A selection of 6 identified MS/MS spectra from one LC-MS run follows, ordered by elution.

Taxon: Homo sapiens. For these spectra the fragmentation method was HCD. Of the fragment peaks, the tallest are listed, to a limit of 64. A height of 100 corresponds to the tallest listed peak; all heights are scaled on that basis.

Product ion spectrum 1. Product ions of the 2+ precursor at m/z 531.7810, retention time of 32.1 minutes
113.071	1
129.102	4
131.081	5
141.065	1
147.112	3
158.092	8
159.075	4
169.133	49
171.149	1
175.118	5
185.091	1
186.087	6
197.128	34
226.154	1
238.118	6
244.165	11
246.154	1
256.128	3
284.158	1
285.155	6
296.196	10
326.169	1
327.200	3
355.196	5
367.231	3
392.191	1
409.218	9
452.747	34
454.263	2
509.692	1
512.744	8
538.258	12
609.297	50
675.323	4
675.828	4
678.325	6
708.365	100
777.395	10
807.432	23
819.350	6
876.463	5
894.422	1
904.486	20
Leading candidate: ASPVVAEYAR
P(correct): 99%
Elemental formula: C47H75N13O15 | Measured neutral mass: 1061.547 Da
Matched peaks: a2 at 131.081; b2-H2O at 141.065; y1-NH3 at 158.092; b2 at 159.075; internal-PV-CO at 169.133; y1 at 175.118; internal-SP at 185.091; internal-PV at 197.128; b3-H2O at 238.118; y2 at 246.154; b3 at 256.128; internal-SPV at 284.158; internal-PVV at 296.196; a4 at 327.200; b4 at 355.196; internal-PVVA at 367.231; y3-NH3 at 392.191; y3 at 409.218; y8(2+) at 452.747; b5 at 454.263; y4 at 538.258; y5 at 609.297; y6 at 708.365; y7 at 807.432; y8 at 904.486

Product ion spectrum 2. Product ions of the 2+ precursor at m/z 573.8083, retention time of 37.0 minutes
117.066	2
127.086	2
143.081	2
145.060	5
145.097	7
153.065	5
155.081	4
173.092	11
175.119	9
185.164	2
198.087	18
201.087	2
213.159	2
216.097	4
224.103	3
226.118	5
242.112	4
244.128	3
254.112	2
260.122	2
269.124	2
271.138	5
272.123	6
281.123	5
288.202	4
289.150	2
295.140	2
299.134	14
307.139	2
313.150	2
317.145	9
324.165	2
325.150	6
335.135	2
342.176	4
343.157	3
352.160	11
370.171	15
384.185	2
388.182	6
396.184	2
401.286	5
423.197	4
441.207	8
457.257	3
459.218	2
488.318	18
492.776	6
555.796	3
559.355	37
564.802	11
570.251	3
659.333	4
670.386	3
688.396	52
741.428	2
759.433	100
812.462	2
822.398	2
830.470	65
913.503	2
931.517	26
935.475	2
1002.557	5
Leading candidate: GSATAAEASLLR
P(correct): 99%
Elemental formula: C47H83N15O18 | Measured neutral mass: 1145.602 Da
Matched peaks: a2 at 117.066; internal-AA at 143.081; b2 at 145.060; internal-AT-CO at 145.097; internal-AT-H2O at 155.081; internal-AT at 173.092; y1 at 175.119; b3-H2O at 198.087; internal-AE at 201.087; b3 at 216.097; internal-ATA-H2O at 226.118; internal-SAT-H2O at 242.112; internal-ATA at 244.128; internal-AAE-H2O at 254.112; internal-SAT at 260.122; internal-AAE at 272.123; y2 at 288.202; a4 at 289.150; b4-H2O at 299.134; b4 at 317.145; internal-AAEA at 343.157; b5-H2O at 370.171; b5 at 388.182; y3 at 401.286; b6-H2O at 441.207; y9-H2O(2+) at 457.257; b6 at 459.218; y4 at 488.318; y10-H2O(2+) at 492.776; y5 at 559.355; parent-H2O(2+) at 564.802; b7-H2O at 570.251; y6-H2O at 670.386; y6 at 688.396; y7-H2O at 741.428; y7 at 759.433; y8-H2O at 812.462; y8 at 830.470; y9-H2O at 913.503; y9 at 931.517; y10 at 1002.557

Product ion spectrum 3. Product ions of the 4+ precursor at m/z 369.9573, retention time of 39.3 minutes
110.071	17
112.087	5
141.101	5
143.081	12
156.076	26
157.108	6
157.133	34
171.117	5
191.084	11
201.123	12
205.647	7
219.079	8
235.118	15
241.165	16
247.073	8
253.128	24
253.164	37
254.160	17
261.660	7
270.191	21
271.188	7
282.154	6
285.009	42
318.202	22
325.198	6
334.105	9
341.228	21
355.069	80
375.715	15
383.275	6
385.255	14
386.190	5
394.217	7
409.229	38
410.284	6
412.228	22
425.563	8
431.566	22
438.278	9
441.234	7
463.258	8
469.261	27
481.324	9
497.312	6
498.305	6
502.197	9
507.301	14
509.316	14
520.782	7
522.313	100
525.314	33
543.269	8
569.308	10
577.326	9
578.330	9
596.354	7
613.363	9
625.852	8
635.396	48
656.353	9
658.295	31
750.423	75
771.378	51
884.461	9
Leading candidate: ALRPASMDLLRPH
P(correct): 99%
Elemental formula: C64H109N21O17S | Measured neutral mass: 1475.800 Da
Matched peaks: Imm-H at 110.071; Imm-R-NH3 at 112.087; y1 at 156.076; a2 at 157.133; b3(2+) at 171.117; internal-SM-CO at 191.084; internal-SM at 219.079; y2-H2O at 235.118; internal-MD at 247.073; y2 at 253.128; internal-RP at 254.160; y4(2+) at 261.660; internal-LR at 270.191; y5(2+) at 318.202; internal-RPA at 325.198; internal-SMD at 334.105; b3 at 341.228; y6(2+) at 375.715; internal-LLR at 383.275; y3 at 409.229; a4 at 410.284; internal-RPAS at 412.228; y11(3+) at 431.566; b4 at 438.278; y7(2+) at 441.234; y12(3+) at 469.261; a5 at 481.324; internal-DLLR at 498.305; internal-PASMD at 502.197; b5 at 509.316; y4 at 522.313; b6 at 596.354; y5 at 635.396; y6 at 750.423

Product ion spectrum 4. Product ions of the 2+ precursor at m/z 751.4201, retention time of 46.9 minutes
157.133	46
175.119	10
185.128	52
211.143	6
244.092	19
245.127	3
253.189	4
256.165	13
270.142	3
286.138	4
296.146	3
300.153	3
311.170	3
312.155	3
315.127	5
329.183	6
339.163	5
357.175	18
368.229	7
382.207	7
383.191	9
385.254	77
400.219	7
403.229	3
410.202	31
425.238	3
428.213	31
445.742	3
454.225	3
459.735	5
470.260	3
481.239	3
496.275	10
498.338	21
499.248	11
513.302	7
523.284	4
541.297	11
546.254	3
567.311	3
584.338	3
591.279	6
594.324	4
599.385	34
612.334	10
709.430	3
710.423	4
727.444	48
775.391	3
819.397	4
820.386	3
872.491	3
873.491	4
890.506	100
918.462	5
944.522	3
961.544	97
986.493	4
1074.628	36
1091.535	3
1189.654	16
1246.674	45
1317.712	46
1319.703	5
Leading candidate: ALAGDLAYQTLPLR
P(correct): 99%
Elemental formula: C68H112N18O20 | Measured neutral mass: 1500.826 Da
Matched peaks: a2 at 157.133; y1 at 175.119; b2 at 185.128; internal-LP at 211.143; internal-AGD at 244.092; b3 at 256.165; internal-GDL at 286.138; internal-DLA at 300.153; internal-LAGD at 357.175; y3-NH3 at 368.229; y3 at 385.254; a5 at 400.219; b5-H2O at 410.202; b5 at 428.213; y4 at 498.338; a6 at 513.302; b6-H2O at 523.284; b6 at 541.297; a7 at 584.338; b7-H2O at 594.324; y5 at 599.385; b7 at 612.334; y6-H2O at 709.430; y6-NH3 at 710.423; y6 at 727.444; b8 at 775.391; y7-H2O at 872.491; y7 at 890.506; y8-NH3 at 944.522; y8 at 961.544; b10-H2O at 986.493; y9 at 1074.628; y10 at 1189.654; y11 at 1246.674; y12 at 1317.712

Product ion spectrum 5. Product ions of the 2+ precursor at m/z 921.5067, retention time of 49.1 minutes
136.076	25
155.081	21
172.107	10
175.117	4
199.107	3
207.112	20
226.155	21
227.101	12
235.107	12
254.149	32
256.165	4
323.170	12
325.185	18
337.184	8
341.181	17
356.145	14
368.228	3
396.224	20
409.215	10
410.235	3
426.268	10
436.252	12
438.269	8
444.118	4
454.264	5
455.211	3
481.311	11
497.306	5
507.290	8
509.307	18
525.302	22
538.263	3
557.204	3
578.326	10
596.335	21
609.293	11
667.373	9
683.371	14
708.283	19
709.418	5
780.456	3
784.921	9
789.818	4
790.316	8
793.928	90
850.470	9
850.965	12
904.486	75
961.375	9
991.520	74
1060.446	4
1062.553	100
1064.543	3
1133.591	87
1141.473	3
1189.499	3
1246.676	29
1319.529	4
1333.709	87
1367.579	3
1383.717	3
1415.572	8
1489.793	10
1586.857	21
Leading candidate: AALPGVSLAASPVVAEYAR
P(correct): 99%
Elemental formula: C83H136N22O25 | Measured neutral mass: 1840.999 Da
Matched peaks: Imm-Y at 136.076; internal-PG at 155.081; y1 at 175.117; internal-YA-CO at 207.112; internal-YA at 235.107; internal-PGV at 254.149; b3 at 256.165; internal-PGVS at 341.181; y3 at 409.215; b5 at 410.235; internal-PGVSL at 454.264; a6 at 481.311; b6 at 509.307; internal-PGVSLA at 525.302; y4 at 538.263; b7-H2O at 578.326; b7 at 596.335; y5 at 609.293; b8 at 709.418; b9 at 780.456; y16-H2O(2+) at 784.921; y16(2+) at 793.928; y17(2+) at 850.470; y17(2+) iso1 at 850.965; y8 at 904.486; y9 at 991.520; y10 at 1062.553; y11 at 1133.591; y12 at 1246.676; y13 at 1333.709; y15 at 1489.793; y16 at 1586.857

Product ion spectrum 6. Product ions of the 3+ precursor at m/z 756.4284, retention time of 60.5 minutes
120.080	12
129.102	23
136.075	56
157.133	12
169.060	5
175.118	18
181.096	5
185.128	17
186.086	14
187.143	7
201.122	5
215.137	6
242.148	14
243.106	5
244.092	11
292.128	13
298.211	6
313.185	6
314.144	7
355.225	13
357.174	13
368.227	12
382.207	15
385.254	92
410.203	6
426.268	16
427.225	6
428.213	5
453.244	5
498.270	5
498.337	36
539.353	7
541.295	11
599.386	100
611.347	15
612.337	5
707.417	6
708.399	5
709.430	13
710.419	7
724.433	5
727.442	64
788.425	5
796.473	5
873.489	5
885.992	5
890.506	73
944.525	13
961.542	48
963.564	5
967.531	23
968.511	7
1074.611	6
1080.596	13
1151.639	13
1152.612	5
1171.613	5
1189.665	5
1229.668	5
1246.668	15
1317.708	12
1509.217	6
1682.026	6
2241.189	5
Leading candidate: PKGQ(deam)GAILALAGDLAYQTLPLR
P(correct): 95%
Elemental formula: C103H171N27O30 | Measured neutral mass: 2266.263 Da
Matched peaks: Imm-Y at 136.075; internal-AI-CO at 157.133; y1 at 175.118; internal-AI at 185.128; internal-TL-CO at 187.143; internal-TL at 215.137; internal-GAI at 242.148; internal-GQ(deam)G at 244.092; internal-YQ at 292.128; internal-AIL at 298.211; internal-ALAG at 313.185; internal-LAGD at 357.174; y3-NH3 at 368.227; y3 at 385.254; y4 at 498.337; y5 at 599.386; y6-H2O at 709.430; y6-NH3 at 710.419; y6 at 727.442; y7 at 890.506; y8 at 961.542; y11 at 1246.668; y12 at 1317.708